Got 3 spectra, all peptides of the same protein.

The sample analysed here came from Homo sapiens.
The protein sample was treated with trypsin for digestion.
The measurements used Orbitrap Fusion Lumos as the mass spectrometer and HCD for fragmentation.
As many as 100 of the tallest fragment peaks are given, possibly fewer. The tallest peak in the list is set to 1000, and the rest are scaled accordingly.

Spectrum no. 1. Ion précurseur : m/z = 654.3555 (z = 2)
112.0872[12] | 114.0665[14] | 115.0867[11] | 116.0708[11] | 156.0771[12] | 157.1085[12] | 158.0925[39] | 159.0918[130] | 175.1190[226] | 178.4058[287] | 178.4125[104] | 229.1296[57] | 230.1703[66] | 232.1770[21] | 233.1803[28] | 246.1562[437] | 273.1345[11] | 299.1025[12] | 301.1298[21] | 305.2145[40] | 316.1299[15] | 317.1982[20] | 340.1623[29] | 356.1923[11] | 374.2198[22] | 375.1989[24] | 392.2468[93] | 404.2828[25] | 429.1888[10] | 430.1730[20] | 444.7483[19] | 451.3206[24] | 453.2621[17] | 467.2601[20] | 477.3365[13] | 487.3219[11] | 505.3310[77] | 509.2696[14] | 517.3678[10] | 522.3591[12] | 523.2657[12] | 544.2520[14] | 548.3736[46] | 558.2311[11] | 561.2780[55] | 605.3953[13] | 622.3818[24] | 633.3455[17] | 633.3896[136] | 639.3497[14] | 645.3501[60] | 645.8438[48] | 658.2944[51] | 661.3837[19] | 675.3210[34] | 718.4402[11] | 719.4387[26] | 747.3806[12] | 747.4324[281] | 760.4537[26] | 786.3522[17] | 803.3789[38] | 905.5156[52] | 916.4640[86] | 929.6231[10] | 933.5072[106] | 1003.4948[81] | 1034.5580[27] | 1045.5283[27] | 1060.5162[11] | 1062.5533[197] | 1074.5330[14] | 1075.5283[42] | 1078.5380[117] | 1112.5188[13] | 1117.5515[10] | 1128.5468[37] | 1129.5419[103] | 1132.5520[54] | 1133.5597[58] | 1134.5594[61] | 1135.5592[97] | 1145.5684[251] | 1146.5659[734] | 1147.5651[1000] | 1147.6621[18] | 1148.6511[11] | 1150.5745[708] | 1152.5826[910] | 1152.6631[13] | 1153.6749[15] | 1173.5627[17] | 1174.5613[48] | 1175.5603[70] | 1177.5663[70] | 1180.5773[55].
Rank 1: [TMTpro]-SLQNWEAR
Reliability: 0.99
Fragment assignments:
m/z 112.0872: R-NH3 immonium
m/z 157.1085: y1-H2O
m/z 158.0925: y1-NH3
m/z 159.0918: W immonium
m/z 175.1190: y1
m/z 229.1296: y2-NH3
m/z 246.1562: y2
m/z 305.2145: tag ion
m/z 356.1923: internal-LQN
m/z 375.1989: y3
m/z 392.2468: b1
m/z 429.1888: internal-QNW
m/z 430.1730: internal-NWE
m/z 477.3365: a2
m/z 487.3219: b2-H2O
m/z 505.3310: b2
m/z 544.2520: y4-NH3
m/z 558.2311: internal-QNWE
m/z 561.2780: y4
m/z 605.3953: a3
m/z 633.3896: b3
m/z 645.3501: parent-H2O++
m/z 645.8438: parent-NH3++
m/z 658.2944: y5-NH3
m/z 675.3210: y5
m/z 719.4387: a4
m/z 747.4324: b4
m/z 786.3522: y6-NH3
m/z 803.3789: y6
m/z 905.5156: a5
m/z 916.4640: y7
m/z 933.5072: b5
m/z 1034.5580: a6
m/z 1045.5283: b6-NH3
m/z 1062.5533: b6

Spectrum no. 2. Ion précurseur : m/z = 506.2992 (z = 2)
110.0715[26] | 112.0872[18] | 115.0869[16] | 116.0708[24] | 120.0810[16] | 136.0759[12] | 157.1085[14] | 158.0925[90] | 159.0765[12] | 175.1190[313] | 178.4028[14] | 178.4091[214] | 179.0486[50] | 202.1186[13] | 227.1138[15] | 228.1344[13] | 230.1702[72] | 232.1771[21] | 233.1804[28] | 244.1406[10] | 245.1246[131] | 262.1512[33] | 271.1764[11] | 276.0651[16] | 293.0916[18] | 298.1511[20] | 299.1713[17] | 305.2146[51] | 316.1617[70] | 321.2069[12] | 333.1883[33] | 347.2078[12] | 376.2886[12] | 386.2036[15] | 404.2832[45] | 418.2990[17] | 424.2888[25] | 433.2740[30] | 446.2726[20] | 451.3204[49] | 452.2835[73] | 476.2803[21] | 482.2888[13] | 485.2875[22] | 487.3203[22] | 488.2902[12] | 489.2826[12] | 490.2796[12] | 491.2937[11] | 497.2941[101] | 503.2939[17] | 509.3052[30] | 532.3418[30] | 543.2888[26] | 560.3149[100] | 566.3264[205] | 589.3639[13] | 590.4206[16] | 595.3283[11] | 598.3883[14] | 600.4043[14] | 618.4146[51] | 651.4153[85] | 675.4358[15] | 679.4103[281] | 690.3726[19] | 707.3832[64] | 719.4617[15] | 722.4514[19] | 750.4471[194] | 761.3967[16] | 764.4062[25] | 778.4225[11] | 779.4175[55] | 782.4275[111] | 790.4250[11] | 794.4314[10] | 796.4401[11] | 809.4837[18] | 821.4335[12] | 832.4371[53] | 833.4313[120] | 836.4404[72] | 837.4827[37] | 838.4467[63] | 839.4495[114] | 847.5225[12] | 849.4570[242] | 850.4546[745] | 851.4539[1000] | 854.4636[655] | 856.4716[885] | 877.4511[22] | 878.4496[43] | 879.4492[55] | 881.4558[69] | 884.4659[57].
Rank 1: [TMTpro]-FGGLASR
Reliability: 0.99
Fragment assignments:
m/z 112.0872: R-NH3 immonium
m/z 120.0810: F immonium
m/z 157.1085: y1-H2O
m/z 158.0925: y1-NH3
m/z 175.1190: y1
m/z 228.1344: internal-GGL
m/z 244.1406: y2-H2O
m/z 245.1246: y2-NH3
m/z 262.1512: y2
m/z 299.1713: internal-GGLA
m/z 305.2146: tag ion
m/z 316.1617: y3-NH3
m/z 333.1883: y3
m/z 424.2888: a1
m/z 446.2726: y4
m/z 452.2835: b1
m/z 485.2875: y5-H2O
m/z 491.2937: b2-H2O
m/z 497.2941: parent-H2O++
m/z 503.2939: y5
m/z 509.3052: b2
m/z 543.2888: y6-NH3
m/z 560.3149: y6
m/z 566.3264: b3
m/z 651.4153: a4
m/z 679.4103: b4
m/z 722.4514: a5
m/z 750.4471: b5
m/z 809.4837: a6
m/z 837.4827: b6

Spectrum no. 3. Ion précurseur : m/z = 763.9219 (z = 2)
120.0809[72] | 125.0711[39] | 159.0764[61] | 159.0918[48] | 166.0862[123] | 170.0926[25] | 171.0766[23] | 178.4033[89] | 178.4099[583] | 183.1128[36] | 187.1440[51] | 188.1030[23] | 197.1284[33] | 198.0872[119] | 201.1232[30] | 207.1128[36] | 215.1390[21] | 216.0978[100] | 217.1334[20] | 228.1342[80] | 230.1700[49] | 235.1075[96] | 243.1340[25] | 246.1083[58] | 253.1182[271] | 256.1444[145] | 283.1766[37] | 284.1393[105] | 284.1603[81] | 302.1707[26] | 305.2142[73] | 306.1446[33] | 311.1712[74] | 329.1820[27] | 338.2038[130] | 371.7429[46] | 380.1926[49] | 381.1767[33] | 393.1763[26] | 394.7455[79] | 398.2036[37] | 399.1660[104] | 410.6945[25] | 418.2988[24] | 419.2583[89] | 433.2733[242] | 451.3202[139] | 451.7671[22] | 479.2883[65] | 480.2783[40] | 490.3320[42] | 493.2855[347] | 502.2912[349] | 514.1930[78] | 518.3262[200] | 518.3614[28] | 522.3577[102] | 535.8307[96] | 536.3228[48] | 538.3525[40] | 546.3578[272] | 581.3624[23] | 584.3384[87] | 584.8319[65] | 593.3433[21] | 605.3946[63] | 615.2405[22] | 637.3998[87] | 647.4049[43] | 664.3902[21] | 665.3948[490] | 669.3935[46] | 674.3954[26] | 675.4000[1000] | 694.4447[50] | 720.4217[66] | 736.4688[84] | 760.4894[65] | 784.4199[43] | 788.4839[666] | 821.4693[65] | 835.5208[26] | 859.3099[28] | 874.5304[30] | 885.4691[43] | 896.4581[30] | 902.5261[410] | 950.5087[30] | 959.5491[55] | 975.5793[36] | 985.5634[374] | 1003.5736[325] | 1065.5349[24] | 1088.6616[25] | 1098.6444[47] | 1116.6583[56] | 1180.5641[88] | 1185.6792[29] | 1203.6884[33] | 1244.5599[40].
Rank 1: [TMTpro]-QIEINTISASF
Reliability: 0.99
Fragment assignments:
m/z 120.0809: F immonium
m/z 159.0764: internal-SA
m/z 166.0862: y1
m/z 183.1128: internal-IS-H2O
m/z 187.1440: internal-TI-CO
m/z 188.1030: internal-NT-CO
m/z 197.1284: internal-TI-H2O
m/z 198.0872: internal-NT-H2O
m/z 201.1232: internal-IS
m/z 215.1390: internal-TI
m/z 216.0978: internal-NT
m/z 228.1342: internal-IN
m/z 235.1075: y2-H2O
m/z 243.1340: internal-IE
m/z 246.1083: internal-SAS
m/z 253.1182: y2
m/z 284.1603: internal-TIS-H2O
m/z 302.1707: internal-TIS
m/z 305.2142: tag ion
m/z 306.1446: y3-H2O
m/z 311.1712: internal-INT-H2O
m/z 329.1820: internal-INT
m/z 393.1763: y4-H2O
m/z 433.2733: b1
m/z 518.3614: a2
m/z 546.3578: b2
m/z 647.4049: a3
m/z 675.4000: b3
m/z 760.4894: a4
m/z 788.4839: b4
m/z 874.5304: a5
m/z 902.5261: b5
m/z 975.5793: a6
m/z 985.5634: b6-H2O
m/z 1003.5736: b6
m/z 1088.6616: a7
m/z 1098.6444: b7-H2O
m/z 1116.6583: b7
m/z 1185.6792: b8-H2O
m/z 1203.6884: b8

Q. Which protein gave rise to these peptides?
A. Glutathione synthetase (GSS, P48637).

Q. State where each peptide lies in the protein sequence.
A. QIEINTISASF (142-152), FGGLASR (152-158), SLQNWEAR (276-283).

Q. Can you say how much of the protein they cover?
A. The coverage comes to 25 of 474 residues, or 5%.